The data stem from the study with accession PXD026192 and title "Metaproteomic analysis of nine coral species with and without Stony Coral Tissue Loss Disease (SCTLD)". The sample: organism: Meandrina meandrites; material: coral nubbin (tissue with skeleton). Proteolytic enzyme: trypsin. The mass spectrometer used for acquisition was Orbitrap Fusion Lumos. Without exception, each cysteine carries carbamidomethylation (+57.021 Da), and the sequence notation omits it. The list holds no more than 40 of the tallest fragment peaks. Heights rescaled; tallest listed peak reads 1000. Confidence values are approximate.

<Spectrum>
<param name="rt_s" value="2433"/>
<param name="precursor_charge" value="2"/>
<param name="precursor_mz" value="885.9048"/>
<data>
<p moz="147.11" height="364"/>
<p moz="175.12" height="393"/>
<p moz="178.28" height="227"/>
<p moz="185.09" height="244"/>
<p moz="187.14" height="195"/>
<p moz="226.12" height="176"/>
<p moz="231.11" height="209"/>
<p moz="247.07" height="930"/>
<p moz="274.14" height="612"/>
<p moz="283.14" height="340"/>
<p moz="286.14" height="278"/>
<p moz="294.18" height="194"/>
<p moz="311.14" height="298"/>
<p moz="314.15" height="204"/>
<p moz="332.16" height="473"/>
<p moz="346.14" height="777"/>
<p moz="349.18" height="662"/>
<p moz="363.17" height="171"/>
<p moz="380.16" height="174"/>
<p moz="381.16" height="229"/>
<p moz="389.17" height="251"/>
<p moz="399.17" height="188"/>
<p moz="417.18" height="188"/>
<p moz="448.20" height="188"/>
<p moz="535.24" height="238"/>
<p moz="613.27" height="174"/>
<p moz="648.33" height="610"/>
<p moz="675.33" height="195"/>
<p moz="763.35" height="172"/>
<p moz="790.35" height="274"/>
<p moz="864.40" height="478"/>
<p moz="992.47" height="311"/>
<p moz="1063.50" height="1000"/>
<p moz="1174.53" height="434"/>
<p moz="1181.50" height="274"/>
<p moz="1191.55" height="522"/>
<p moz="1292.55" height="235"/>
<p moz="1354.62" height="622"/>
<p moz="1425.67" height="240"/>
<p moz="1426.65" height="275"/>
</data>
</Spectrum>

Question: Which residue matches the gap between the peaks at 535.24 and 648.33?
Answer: Peak-to-peak difference 113.09; matches leucine or isoleucine (L/I), residue mass 113.08.

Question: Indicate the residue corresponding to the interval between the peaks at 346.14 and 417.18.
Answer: A gap of 71.04 fits alanine (A), residue mass 71.04.

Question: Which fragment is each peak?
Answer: y1 = 175.12 | y3 = 349.18 | y5 = 535.24 | y6 = 648.33 | y7 = 763.35 | y8 = 864.40 | y9 = 992.47 | y10 = 1063.50 | y11 = 1191.55 | y12 = 1354.62 | b2 = 247.07 | b3 = 346.14 | b4 = 417.18 | y3-17 = 332.16 | y11-17 = 1174.53 | int(DVA) = 286.14 | int(AYQ) = 363.17

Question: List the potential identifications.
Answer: MDVAYQAQTN(deam)IADSSR
Probability: 99%

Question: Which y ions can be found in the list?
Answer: y1, y3, y5, y6, y7, y8, y9, y10, y11 and y12.